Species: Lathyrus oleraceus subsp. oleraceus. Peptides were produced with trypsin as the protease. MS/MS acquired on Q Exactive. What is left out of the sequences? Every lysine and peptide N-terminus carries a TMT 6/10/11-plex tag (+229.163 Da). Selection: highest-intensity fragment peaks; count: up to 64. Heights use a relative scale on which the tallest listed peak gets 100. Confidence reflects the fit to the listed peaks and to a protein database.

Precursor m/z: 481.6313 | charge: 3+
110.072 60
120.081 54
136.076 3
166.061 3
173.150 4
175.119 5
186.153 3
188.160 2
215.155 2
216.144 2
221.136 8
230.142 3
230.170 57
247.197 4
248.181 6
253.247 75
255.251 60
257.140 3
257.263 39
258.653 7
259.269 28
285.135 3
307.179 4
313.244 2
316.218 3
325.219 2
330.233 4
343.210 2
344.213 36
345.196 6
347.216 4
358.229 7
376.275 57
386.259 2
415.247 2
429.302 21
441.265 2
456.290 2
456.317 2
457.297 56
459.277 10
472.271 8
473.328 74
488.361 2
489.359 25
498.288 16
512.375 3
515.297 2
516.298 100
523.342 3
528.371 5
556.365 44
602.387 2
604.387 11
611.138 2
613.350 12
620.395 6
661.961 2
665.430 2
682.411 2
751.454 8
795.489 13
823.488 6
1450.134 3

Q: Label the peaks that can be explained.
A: 376.275 = y1; 473.328 = y2; 620.395 = y3; 358.229 = b1; 459.277 = b2; 516.298 = b3; 613.350 = b4; 823.488 = b6; 602.387 = y3-H2O; 441.265 = b2-H2O; 498.288 = b3-H2O; 330.233 = a1; 795.489 = a6; 120.081 = immonium F; 230.170 = intact tag

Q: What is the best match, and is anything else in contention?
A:
- QTGPPIFPK, 99%

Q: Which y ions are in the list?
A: y1, y2 and y3.

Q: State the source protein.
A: soluble epoxide hydrolase (KIW84_030585, A0A9D5AWE8, Pisum sativum), residues 182 to 190.

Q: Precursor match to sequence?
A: From the calculated m/z, 481.6306, an error of +1.5 ppm follows.

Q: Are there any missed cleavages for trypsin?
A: The peptide contains none.